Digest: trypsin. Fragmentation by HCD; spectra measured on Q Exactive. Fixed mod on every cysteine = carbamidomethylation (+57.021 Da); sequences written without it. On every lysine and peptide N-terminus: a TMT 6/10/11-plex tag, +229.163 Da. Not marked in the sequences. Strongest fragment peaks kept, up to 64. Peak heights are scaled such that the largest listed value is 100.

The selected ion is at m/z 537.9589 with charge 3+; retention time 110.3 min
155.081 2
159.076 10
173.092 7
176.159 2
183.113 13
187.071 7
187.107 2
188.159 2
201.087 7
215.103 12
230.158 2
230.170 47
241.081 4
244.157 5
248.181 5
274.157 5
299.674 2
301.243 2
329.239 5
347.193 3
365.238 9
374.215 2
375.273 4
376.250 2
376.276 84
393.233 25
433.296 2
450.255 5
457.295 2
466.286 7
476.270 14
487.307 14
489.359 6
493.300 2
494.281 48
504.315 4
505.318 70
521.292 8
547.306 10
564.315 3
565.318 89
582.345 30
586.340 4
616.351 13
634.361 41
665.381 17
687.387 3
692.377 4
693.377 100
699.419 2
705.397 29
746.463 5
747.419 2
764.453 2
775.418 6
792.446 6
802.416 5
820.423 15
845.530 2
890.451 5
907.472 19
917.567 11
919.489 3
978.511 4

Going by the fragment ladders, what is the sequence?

The uncharged mass of the precursor at m/z 537.9589 (3+) is 1610.855 Da.

y ions read from the C-terminal end; the starting point is water plus a proton (19.018):
y1 376.276: +357.258 = K(+229.16)
y2 505.318: +129.042 = E
y3 634.361: +129.043 = E
y4 705.397: +71.036 = A
y5 820.423: +115.026 = D
y6 919.489: +99.066 = V
MH+ - last y ion: 692.37 = residues not identified by this step

In the b series, reading runs from the N-terminus and begins at a proton (1.007):
b1 393.233: +392.226 = Y with the terminal +229.16
b2 494.281: +101.048 = T
b3 565.318: +71.037 = A
b4 693.377: +128.059 = Q
b5 792.446: +99.069 = V
b6 907.472: +115.026 = D
b7 978.511: +71.039 = A
MH+ less water exceeds the last b ion by 615.34, corresponding to residues not identified by this step

The matched sequence, YTAQVDAEEK, has a theoretical mass of 1610.856 Da.

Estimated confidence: 99%
Annotated peaks: 693.377 [b(4)], 565.318 [b(3)], 376.276 [y(1)], 505.318 [y(2)], 494.281 [b(2)], 230.170 [tag ion], 634.361 [y(3)], 705.397 [y(4)], 393.233 [b(1)], 907.472 [b(6)], 665.381 [a(4)], 820.423 [y(5)], 476.270 [b(2)-18], 487.307 [y(2)-18], 616.351 [y(3)-18], 215.103 [internal VD], 547.306 [b(3)-18], 159.076 [internal DA-28], 365.238 [a(1)], 201.087 [internal AE], 187.071 [internal DA], 173.092 [internal TA], 466.286 [a(2)], 792.446 [b(5)], 775.418 [b(5)-17], 244.157 [y(2)-18^2], 802.416 [y(5)-18], 890.451 [b(6)-17], 978.511 [b(7)], 687.387 [y(4)-18], 919.489 [y(6)], 764.453 [a(5)], 155.081 [internal TA-18], 187.107 [internal VD-28]